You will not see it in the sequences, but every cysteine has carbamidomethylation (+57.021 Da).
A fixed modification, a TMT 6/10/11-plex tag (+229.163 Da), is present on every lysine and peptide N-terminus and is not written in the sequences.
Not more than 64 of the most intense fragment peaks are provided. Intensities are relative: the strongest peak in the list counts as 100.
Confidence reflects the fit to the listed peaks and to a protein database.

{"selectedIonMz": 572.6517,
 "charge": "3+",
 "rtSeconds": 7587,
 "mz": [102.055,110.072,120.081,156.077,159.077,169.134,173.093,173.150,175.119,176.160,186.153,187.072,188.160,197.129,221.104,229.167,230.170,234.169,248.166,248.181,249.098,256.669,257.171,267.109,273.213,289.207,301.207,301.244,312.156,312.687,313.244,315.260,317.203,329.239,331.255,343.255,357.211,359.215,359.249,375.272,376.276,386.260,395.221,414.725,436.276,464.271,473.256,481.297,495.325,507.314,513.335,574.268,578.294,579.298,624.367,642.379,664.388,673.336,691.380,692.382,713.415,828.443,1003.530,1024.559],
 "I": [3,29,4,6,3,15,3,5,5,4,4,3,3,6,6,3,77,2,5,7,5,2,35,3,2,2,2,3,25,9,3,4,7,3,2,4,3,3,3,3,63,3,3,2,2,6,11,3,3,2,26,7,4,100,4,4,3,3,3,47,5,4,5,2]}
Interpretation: SFDLPVDAEHK - 99%
Molecular formula: C72[13C]8H124N16[15N]2O23
Error: +2.1 ppm
Share of listed intensity explained: 80%
Bond coverage: 9 of 10
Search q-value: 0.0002
Protein's organism: Emiliania huxleyi
Measured neutral mass: 1714.933 Da
Fragment ions: 102.055 [Imm-E]; 110.072 [Imm-H]; 120.081 [Imm-F]; 159.077 [internal DA-CO]; 169.134 [internal PV-CO]; 187.072 [internal DA]; 197.129 [internal PV]; 230.170 [intact tag]; 249.098 [internal EH-H2O]; 257.171 [y2^2]; 267.109 [internal EH]; 289.207 [a1]; 312.156 [internal PVD]; 312.687 [y3-H2O^2]; 317.203 [b1]; 357.211 [y4^2]; 359.249 [y1-NH3]; 376.276 [y1]; 414.725 [y5^2]; 436.276 [a2]; 464.271 [b2]; 495.325 [y2-H2O]; 513.335 [y2]; 579.298 [b3]; 624.367 [y3-H2O]; 642.379 [y3]; 664.388 [a4]; 692.382 [b4]; 713.415 [y4]; 828.443 [y5]; 1003.530 [b7]; 1024.559 [y7]

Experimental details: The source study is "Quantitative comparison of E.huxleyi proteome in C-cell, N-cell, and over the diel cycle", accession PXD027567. Sample from Emiliania huxleyi. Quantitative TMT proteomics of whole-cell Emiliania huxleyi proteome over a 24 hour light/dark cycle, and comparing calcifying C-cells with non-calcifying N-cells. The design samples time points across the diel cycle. Proteins were subjected to digestion with trypsin. Instrument and fragmentation method: Q Exactive HF, HCD.